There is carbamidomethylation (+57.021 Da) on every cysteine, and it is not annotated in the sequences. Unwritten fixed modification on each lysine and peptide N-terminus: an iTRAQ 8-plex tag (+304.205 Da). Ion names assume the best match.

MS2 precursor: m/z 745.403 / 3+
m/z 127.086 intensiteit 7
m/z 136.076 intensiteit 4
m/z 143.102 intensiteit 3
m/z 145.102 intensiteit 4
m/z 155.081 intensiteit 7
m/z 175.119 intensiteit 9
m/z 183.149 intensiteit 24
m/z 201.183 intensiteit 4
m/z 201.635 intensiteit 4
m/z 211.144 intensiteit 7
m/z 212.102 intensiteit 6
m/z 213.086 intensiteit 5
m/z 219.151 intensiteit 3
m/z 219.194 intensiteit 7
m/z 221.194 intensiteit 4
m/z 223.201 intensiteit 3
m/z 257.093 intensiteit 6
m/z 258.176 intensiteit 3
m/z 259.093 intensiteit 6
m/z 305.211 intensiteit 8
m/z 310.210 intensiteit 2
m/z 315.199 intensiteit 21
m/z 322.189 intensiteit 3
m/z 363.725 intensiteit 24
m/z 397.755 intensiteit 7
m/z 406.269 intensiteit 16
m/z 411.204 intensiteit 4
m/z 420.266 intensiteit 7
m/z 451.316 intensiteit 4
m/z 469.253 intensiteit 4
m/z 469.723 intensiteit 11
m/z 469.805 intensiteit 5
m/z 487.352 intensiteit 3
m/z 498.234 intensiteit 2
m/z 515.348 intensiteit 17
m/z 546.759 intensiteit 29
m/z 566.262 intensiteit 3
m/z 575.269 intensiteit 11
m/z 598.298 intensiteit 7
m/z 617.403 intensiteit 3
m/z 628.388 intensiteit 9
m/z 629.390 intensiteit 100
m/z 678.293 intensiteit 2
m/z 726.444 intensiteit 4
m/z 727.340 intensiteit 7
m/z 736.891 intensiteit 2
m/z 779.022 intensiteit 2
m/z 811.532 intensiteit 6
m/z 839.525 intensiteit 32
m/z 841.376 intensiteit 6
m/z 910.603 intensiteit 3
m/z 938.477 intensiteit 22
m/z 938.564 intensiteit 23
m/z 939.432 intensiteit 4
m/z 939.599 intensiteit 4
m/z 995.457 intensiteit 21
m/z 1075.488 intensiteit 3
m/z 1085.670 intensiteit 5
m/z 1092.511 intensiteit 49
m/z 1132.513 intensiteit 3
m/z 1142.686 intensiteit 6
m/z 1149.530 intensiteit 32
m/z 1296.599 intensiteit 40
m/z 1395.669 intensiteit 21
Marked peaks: 175.119 = y1 +R, 322.189 = y2 +F, 469.253 = y3 +F, 598.298 = y4 +E, 727.340 = y5 +E, 841.376 = y6 +N, 469.723 = y7²⁺ +P, 995.457 = y8 +G, 498.234 = y8²⁺, 1092.511 = y9 +P, 546.759 = y9²⁺, 1149.530 = y10 +G, 575.269 = y10²⁺, 1296.599 = y11 +F, 1395.669 = y12 +V, 515.348 = b2 +PI, 629.390 = b3 +N, 726.444 = b4 +P, 839.525 = b5 +I, 1085.670 = b7 +VF, 1142.686 = b8 +G, 1075.488 = y9-NH3, 1132.513 = y10-NH3, 566.262 = y10-H2O²⁺, 487.352 = a2, 811.532 = a5, 127.086 = int(GP-CO), 155.081 = int(GP), 183.149 = int(PI-CO), 211.144 = int(PI), 212.102 = int(NP), 259.093 = int(EE), 310.210 = int(PIV), 305.211 = tag ion
Shortlist: {"PINPIVFGPGPNEEFFR": "99%"}
Calculated mass: 2233.1838 Da
Explained intensity: 70%
Backbone bonds with an ion: 15 of 16
Measured neutral mass: 2233.187 Da
Residues the ladder does not order: P1-I2

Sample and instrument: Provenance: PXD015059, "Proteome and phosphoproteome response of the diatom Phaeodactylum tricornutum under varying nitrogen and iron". Sampled organism(s): Phaeodactylum tricornutum. Experimental condition: material: cells. Digestion was done with trypsin. Tandem mass spectra were obtained on LTQ Orbitrap Velos.